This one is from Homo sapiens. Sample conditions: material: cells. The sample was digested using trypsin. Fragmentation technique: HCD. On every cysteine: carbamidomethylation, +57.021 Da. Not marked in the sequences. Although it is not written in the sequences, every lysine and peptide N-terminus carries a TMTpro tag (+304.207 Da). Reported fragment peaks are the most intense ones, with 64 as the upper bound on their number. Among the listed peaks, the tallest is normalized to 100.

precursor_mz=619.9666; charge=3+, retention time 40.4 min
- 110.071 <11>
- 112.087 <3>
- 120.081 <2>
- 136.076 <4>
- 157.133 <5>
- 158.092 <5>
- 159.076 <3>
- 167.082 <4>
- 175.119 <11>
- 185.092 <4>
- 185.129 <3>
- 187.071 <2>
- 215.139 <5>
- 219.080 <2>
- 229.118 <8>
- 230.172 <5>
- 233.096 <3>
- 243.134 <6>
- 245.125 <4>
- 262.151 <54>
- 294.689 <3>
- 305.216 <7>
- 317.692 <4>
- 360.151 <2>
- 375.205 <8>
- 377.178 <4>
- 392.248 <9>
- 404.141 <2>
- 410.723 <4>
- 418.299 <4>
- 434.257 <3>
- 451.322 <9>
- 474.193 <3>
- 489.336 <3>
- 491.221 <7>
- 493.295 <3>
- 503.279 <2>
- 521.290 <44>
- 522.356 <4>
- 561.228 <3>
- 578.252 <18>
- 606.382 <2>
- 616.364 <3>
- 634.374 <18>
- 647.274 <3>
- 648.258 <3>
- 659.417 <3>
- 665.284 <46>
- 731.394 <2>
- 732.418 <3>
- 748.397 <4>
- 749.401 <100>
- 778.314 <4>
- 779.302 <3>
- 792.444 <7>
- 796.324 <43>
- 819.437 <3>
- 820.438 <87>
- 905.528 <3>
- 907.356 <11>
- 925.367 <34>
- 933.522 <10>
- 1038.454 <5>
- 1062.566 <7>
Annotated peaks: immonium R-NH3 112.087, int. AL-CO 157.133, y1-NH3 158.092, int. DA-CO 159.076, y1 175.119, int. AL 185.129, int. DA 187.071, int. EI-CO 215.139, int. MS 219.080, int. ID 229.118, int. EI 243.134, y2-NH3 245.125, y2 262.151, whole tag 305.216, y3-NH3 360.151, y3 377.178, b1 392.248, int. SSND 404.141, y4-NH3 474.193, y4 491.221, a2 493.295, b2-H2O 503.279, b2 521.290, y5-NH3 561.228, y5 578.252, a3 606.382, b3-H2O 616.364, b3 634.374, y6-H2O 647.274, y6-NH3 648.258, y6 665.284, b4-H2O 731.394, b4 749.401, y7-H2O 778.314, y7-NH3 779.302, a5 792.444, y7 796.324, b5 820.438, a6 905.528, y8-H2O 907.356, y8 925.367, b6 933.522, y9 1038.454, b7 1062.566
Peptide call: SEIDALEMSSNDSR
Confidence in the match: firm, 99%
Precursor error: +1.8 ppm
Share of listed intensity explained: 87%
Bonds covered: 13 of 13
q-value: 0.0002
Protein match: ATP-dependent translocase ABCB1 (ABCB1, P08183)
Location: 646-659
Stretches of unproven order: none